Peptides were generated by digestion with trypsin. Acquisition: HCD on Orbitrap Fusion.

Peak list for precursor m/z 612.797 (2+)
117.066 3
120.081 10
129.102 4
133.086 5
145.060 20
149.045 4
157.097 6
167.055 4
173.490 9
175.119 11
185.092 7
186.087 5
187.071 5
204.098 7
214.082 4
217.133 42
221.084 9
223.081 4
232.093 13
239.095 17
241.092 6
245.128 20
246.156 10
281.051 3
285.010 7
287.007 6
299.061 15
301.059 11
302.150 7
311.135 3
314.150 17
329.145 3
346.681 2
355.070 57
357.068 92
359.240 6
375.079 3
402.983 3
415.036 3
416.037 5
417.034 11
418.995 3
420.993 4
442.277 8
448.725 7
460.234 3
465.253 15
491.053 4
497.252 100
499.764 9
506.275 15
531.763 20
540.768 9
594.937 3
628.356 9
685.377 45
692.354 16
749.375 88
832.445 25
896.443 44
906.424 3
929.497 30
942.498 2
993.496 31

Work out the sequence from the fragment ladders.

The uncharged mass of the precursor at m/z 612.797 (2+) is 1223.579 Da.

y series | from C-terminus | start H2O + H+ (19.018):
y1 175.119: +156.101 = R
y2 246.156: +71.037 = A
y3 359.240: +113.084 = L/I
y4 506.275: +147.035 = M(+15.99)
y5 692.354: +186.079 = W
y6 749.375: +57.021 = G
y7 896.443: +147.068 = F
y8 993.496: +97.053 = P
End of the y ladder to MH+: 231.09 = a gap that this step does not resolve

b series from the N-terminal end, starting value H+ (1.007):
b2 145.060: +144.053 = a gap that could be G + S
b3 232.093: +87.033 = S
b4 329.145: +97.052 = P

Together the steps give <gap 144.053>SPFGWM[Oxidation]LAR, with each open stretch written as its mass. Mass does not tell L from I, so L stands for either.

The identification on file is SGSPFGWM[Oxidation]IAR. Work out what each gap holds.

SG accounts for the 144.053 gap (calc. 144.053).
The whole peptide comes to 1223.576 Da, against 1223.579 measured.

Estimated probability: 0.99
Identified fragments:
117.066: a2
120.081: imm F
145.060: b2
157.097: int(SP-CO)
175.119: y1
185.092: int(SP)
204.098: a3
214.082: b3-H2O
217.133: int(PF-CO)
232.093: b3
245.128: int(PF)
246.156: y2
302.150: int(PFG)
311.135: b4-H2O
329.145: b4
346.681: y5 2+
359.240: y3
442.277: y4-CH4SO
448.725: y7 2+
465.253: y8-CH4SO 2+
497.252: y8 2+
506.275: y4
531.763: y9-H2O 2+
540.768: y9 2+
628.356: y5-CH4SO
685.377: y6-CH4SO
692.354: y5
749.375: y6
832.445: y7-CH4SO
896.443: y7
929.497: y8-CH4SO
993.496: y8